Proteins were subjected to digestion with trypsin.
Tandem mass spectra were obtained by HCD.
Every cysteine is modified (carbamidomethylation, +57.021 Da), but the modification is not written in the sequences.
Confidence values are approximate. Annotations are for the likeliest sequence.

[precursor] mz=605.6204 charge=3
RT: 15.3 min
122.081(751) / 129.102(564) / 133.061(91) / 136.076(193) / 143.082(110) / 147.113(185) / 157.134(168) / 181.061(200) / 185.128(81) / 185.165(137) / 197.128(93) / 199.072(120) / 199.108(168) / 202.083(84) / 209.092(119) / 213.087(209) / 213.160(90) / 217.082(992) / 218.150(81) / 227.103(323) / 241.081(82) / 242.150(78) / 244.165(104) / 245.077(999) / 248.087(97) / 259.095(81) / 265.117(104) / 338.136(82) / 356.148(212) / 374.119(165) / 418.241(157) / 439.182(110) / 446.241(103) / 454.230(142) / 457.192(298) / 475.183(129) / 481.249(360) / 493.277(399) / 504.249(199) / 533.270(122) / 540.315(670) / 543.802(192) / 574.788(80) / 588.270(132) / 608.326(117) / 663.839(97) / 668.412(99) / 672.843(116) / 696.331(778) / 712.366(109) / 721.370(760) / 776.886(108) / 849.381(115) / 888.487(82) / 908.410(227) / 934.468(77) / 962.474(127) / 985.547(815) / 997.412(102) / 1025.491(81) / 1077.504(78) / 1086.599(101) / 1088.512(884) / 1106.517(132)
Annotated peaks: y1 = 147.11, y5 = 540.32, y6 = 668.41, y8 = 888.49, y9 = 985.55, y9++ = 493.28, y10 = 1086.60, y10++ = 543.80, y11++ = 608.33, y12++ = 672.84, y13++ = 721.37, y13+++ = 481.25, b2 = 245.08, b3 = 374.12, y1-H2O = 129.10, y12-H2O++ = 663.84, y13-H2O++ = 712.37, y14-H2O++ = 776.89, a2 = 217.08, internal TP = 199.11, internal EP-H2O = 209.09, internal EP = 227.10, internal EE-H2O = 241.08, internal EE = 259.10, internal EEP-H2O = 338.14, internal EEP = 356.15, internal PGYK = 446.24, internal PEET = 457.19, imm(Y) = 136.08
Peptide matches:
* DEEPEETPGYKPPAQK, 0.99
Modified residues: none | Formula: C79H119N19O30 | Calculated mass: 1813.8370 Da | Precursor mass error: +1.3 ppm | Matched intensity: 58% | Bond coverage: 10 of 15 | Order taken from the database: D1-E2, G9-Y10, P12-Q15